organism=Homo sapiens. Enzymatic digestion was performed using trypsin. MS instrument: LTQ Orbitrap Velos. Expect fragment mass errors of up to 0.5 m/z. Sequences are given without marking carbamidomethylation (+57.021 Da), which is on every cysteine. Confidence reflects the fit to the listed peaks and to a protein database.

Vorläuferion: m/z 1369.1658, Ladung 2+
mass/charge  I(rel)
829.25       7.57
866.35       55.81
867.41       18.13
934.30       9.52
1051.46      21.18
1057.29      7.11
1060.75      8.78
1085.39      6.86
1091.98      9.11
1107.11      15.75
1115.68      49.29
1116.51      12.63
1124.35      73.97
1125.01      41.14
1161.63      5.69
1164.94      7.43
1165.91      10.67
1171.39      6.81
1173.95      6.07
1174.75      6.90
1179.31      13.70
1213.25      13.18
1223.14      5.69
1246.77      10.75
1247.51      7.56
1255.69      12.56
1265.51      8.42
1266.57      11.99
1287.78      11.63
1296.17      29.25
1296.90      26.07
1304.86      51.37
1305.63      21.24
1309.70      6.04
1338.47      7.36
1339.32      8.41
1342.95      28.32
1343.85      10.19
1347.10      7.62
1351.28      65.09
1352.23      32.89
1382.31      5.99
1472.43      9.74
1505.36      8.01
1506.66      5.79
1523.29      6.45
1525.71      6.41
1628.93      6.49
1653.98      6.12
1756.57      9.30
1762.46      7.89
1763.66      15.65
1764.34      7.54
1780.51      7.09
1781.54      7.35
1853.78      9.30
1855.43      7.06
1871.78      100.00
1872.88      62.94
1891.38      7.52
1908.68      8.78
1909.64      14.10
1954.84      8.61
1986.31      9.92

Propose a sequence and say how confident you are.
LNYVPLEKQEEERQDGGQNESFK (prob. 99%)

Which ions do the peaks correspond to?
mz,ion
1871.78,b15
1124.35,y19++
1872.88,b15 iso1
866.35,y8
1115.68,y19-H2O++
1296.17,b22++
867.41,y8 iso1
1763.66,y15-NH3
1179.31,b20++
1255.69,y21++
1246.77,y21-H2O++
1853.78,b15-H2O
1908.68,y16
1265.51,y11
829.25,b7
1247.51,y11-H2O
1628.93,b13
1506.66,y13-NH3

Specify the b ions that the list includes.
b7, b13, b15, b20 and b22.

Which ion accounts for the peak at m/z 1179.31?
m/z: 1179.31 | Ion: b20++ | Description: the first 20 residues (LNYVPLEKQEEERQDGGQNE), charge 2+

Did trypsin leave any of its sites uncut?
2, namely after K8 and R13.